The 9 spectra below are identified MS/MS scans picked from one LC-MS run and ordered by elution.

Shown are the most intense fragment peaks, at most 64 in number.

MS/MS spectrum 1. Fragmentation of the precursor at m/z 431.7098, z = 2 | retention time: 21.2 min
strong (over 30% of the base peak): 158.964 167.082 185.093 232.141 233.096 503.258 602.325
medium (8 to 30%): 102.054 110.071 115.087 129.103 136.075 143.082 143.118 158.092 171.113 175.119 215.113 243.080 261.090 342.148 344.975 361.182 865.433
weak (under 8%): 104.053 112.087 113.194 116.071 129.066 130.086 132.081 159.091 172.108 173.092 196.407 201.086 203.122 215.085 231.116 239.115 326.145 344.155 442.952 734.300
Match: EMVAAEGR
How sure: very high
Chemical formula: C34H59N11O13S
Order not shown by the fragments: E1-M2
Annotation: [(503.26, "y5"), (602.33, "y6"), (232.14, "y2"), (233.10, "a2"), (175.12, "y1"), (102.05, "a1"), (158.09, "y1-NH3"), (261.09, "b2"), (361.18, "y3"), (115.09, "internal AA-CO"), (215.11, "y2-NH3"), (143.08, "internal AA"), (342.15, "b3-H2O"), (243.08, "b2-H2O"), (143.12, "internal VA-CO"), (171.11, "internal VA"), (104.05, "imm M"), (112.09, "imm R-NH3"), (201.09, "internal AE"), (203.12, "internal MV-CO"), (173.09, "internal AE-CO"), (344.16, "y3-NH3"), (231.12, "internal MV")]

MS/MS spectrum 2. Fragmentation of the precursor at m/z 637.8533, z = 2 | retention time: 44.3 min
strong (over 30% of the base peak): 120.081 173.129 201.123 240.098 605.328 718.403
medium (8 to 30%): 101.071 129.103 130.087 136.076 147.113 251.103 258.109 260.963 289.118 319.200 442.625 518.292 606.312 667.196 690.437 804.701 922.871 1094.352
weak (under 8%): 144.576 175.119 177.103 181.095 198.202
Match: SLEQVISAQTAK
How sure: very high
Chemical formula: C54H95N15O20
Order not shown by the fragments: S1-L2, E3-V5, A8-Q9, T10-A11
Annotation: [(173.13, "a2"), (201.12, "b2"), (718.40, "y7"), (240.10, "internal EQ-H2O"), (605.33, "y6"), (258.11, "internal EQ"), (101.07, "imm Q"), (319.20, "y3"), (130.09, "y1-NH3"), (147.11, "y1"), (129.10, "y1-H2O"), (518.29, "y5")]

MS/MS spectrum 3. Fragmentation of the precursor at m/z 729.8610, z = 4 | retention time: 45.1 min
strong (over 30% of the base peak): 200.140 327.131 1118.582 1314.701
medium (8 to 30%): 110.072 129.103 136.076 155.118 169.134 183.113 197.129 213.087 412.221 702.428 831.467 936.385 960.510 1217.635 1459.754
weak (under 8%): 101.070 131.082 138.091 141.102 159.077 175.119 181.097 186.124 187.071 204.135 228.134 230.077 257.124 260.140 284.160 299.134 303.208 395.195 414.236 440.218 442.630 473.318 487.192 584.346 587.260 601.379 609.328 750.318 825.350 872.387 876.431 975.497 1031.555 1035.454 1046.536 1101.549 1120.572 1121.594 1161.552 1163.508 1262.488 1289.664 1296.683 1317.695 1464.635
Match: NLGEYHGTYQPDNIPVSAEETQGLKR
How sure: very high
Chemical formula: C126H194N36O44
Order not shown by the fragments: N1-L2, G3-T8, P11-I14, G23-K25
Annotation: [(1314.70, "y12"), (1118.58, "y10"), (200.14, "a2"), (327.13, "internal PDN"), (169.13, "internal PV-CO"), (213.09, "internal PD"), (702.43, "y6"), (960.51, "y8"), (197.13, "internal PV"), (831.47, "y7"), (136.08, "imm Y"), (110.07, "imm H"), (1217.64, "y11"), (228.13, "b2"), (175.12, "y1"), (1031.56, "y9"), (1163.51, "b10"), (473.32, "y4"), (101.07, "imm Q"), (284.16, "internal PVS"), (1296.68, "y12-H2O"), (601.38, "y5"), (159.08, "internal GT"), (230.08, "internal DN"), (1035.45, "b9"), (187.07, "internal GE"), (584.35, "y5-NH3"), (131.08, "internal GT-CO"), (872.39, "b8"), (609.33, "y11++"), (1101.55, "y10-NH3"), (487.19, "internal GEYH")]

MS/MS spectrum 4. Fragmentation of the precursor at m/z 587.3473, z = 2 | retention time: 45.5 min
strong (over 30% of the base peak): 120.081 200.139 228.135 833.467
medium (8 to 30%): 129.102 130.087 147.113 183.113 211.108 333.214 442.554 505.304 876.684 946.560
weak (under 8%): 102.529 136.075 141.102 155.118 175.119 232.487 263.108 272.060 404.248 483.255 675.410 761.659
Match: INIGTGLTASVK
How sure: very high
Chemical formula: C51H92N14O17
Order not shown by the fragments: I1-N2, G4-T5, G6-L7, S10-V11
Annotation: [(228.14, "b2"), (833.47, "y9"), (200.14, "a2"), (211.11, "b2-NH3"), (333.21, "y3"), (147.11, "y1"), (505.30, "y5"), (129.10, "y1-H2O"), (946.56, "y10"), (130.09, "y1-NH3"), (404.25, "y4"), (675.41, "y7")]

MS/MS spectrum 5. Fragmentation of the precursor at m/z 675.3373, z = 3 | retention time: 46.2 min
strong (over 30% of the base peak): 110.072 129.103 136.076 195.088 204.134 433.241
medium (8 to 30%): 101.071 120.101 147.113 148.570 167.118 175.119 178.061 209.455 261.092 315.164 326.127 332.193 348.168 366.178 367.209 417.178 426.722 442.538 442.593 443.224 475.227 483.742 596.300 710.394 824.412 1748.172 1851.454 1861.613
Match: KMEVHLNNAYDLYTQGK
How sure: very high
Chemical formula: C89H138N24O28S
Order not shown by the fragments: K1-N7, A9-Y10, D11-L12
Annotation: [(129.10, "y1-H2O"), (136.08, "imm Y"), (110.07, "imm H"), (433.24, "y4"), (204.13, "y2"), (315.16, "y3-NH3"), (483.74, "b8++"), (426.72, "b7++"), (147.11, "y1"), (332.19, "y3"), (824.41, "y7"), (475.23, "b8-NH3++"), (261.09, "internal ME"), (101.07, "imm Q"), (596.30, "y5"), (348.17, "internal EVH-H2O"), (366.18, "internal EVH")]

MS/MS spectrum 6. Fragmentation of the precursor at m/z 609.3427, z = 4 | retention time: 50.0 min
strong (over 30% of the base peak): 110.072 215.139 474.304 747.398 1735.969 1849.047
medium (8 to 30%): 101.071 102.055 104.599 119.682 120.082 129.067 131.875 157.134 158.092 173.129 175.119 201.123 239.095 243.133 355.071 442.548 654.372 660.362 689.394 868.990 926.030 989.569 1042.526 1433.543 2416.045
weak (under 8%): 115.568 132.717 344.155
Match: LETNQILTRPLIGTHSADVTVR
How sure: high
Chemical formula: C105H180N32O34
Order not shown by the fragments: L1-E2, T3-Q5, L7-I12, G13-H15, A17-D18, V19-V21
Annotation: [(110.07, "imm H"), (215.14, "a2"), (747.40, "y7"), (1735.97, "y16"), (474.30, "y4"), (1849.05, "y17"), (175.12, "y1"), (660.36, "y6"), (102.06, "imm E"), (101.07, "imm Q"), (243.13, "b2"), (1042.53, "y10"), (173.13, "internal VT-CO"), (201.12, "internal VT"), (158.09, "y1-NH3"), (344.16, "internal TNQ")]

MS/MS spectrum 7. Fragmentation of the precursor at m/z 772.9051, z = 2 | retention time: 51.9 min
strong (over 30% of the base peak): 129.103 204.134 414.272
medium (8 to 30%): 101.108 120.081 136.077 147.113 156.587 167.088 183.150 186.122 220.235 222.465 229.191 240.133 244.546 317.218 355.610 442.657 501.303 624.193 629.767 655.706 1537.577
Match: KEDLGGLMEASPLGK
How sure: high
Chemical formula: C66H113N17O23S
Order not shown by the fragments: K1-A10
Annotation: [(129.10, "y1-H2O"), (204.13, "y2"), (414.27, "y4"), (501.30, "y5"), (240.13, "b2-H2O"), (147.11, "y1"), (101.11, "a1"), (317.22, "y3"), (186.12, "y2-H2O")]

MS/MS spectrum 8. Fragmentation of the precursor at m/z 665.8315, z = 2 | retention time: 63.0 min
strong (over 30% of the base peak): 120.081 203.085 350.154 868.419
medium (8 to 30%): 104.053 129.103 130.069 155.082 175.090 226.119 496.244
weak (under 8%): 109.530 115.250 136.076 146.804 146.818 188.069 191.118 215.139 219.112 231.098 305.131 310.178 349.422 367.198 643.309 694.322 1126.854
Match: MAFLPGAFEGYK
How sure: very high
Chemical formula: C64H91N13O16S
Order not shown by the fragments: M1-A2, P5-A7, Y11-K12
Annotation: [(120.08, "imm F"), (203.09, "b2"), (868.42, "y8"), (350.15, "b3"), (175.09, "a2"), (104.05, "imm M"), (226.12, "internal PGA"), (129.10, "y1-H2O"), (496.24, "y4"), (155.08, "internal PG"), (136.08, "imm Y"), (191.12, "internal AF-CO"), (219.11, "internal AF"), (367.20, "y3"), (643.31, "y5"), (310.18, "y2")]

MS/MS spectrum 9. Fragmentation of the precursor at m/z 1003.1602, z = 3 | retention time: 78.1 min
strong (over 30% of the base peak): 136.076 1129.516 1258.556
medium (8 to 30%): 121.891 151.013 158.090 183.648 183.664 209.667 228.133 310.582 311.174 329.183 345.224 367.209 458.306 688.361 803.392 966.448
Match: INTVTGTLSDLTGYSNLQYYDDDLLGR
How sure: high
Chemical formula: C131H203N33O48
Order not shown by the fragments: I1-N2, V4-Q18, L25-R27
Annotation: [(1129.52, "y9"), (136.08, "imm Y"), (458.31, "y4"), (966.45, "y8"), (803.39, "y7"), (228.13, "b2"), (688.36, "y6"), (311.17, "b3-H2O"), (345.22, "y3"), (329.18, "b3"), (158.09, "y1-NH3")]

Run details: Peptides were produced with trypsin as the protease. Analysis was carried out on Q Exactive.